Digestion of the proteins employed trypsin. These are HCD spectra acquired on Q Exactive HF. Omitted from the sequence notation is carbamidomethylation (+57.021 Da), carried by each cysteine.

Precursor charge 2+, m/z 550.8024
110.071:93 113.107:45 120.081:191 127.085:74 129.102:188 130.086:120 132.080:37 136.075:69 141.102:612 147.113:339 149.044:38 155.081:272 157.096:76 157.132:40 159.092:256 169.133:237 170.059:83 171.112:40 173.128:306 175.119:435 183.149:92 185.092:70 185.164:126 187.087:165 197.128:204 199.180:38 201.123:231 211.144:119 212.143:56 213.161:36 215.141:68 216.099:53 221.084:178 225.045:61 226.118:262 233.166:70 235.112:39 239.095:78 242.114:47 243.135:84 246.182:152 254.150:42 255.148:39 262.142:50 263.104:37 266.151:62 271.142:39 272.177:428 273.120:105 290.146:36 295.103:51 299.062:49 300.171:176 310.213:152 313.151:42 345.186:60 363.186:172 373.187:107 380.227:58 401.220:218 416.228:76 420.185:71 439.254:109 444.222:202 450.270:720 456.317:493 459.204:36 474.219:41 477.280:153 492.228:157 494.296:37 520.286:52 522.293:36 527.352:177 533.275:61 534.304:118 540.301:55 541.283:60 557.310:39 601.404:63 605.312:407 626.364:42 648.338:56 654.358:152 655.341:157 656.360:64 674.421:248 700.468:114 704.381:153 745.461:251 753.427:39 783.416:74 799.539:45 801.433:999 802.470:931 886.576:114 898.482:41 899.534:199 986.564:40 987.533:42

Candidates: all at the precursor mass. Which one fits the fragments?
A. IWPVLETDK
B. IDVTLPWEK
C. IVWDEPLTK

Choice A, IWPVLETDK. The b and y ion matches total 9 for A, 2 for B and 3 for C.

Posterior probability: 99%
Annotation:
m/z 147.113: y1
m/z 262.142: y2
m/z 363.186: y3
m/z 492.228: y4
m/z 605.312: y5
m/z 704.381: y6
m/z 801.433: y7
m/z 401.220: y7++
m/z 300.171: b2
m/z 129.102: y1-H2O
m/z 130.086: y1-NH3
m/z 474.219: y4-H2O
m/z 783.416: y7-H2O
m/z 272.177: a2
m/z 310.213: internal-PVL
m/z 439.254: internal-PVLE
m/z 459.204: internal-LETD
m/z 540.301: internal-PVLET
m/z 159.092: Imm-W
Another precursor seems to contribute: ISPGAFAPLVK (2+), giving b2 201.123, y2 246.182, y4 456.317, y5 527.352, y6 674.421, y7 745.461, y9 899.534, y10 986.564